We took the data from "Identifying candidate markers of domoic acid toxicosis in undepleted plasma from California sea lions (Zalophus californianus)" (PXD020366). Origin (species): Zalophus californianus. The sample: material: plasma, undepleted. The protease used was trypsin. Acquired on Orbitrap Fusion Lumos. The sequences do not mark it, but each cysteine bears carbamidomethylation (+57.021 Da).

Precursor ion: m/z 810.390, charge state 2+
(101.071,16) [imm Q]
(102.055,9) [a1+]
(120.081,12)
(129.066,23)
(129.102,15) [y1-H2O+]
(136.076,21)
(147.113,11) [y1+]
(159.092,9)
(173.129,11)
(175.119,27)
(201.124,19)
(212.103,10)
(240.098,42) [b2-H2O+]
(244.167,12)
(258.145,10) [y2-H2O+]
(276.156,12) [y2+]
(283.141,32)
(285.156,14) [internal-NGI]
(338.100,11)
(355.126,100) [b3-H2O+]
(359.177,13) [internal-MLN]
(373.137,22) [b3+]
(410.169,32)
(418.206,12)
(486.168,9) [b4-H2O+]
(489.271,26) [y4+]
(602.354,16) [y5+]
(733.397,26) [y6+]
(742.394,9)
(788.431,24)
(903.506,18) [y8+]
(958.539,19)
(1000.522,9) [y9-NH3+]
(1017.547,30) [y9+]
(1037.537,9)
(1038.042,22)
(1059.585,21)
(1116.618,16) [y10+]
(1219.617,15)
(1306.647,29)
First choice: EQDMVNGIMLNVEK 0.99
Molecular formula: C67H114N18O24S2; Explained intensity: 52%; Backbone bonds with an ion: 9 of 13; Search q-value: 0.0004; Observed mass: 1618.765 Da; Order not fixed by the main ion series: E1-D3, G7-I8, N11-V12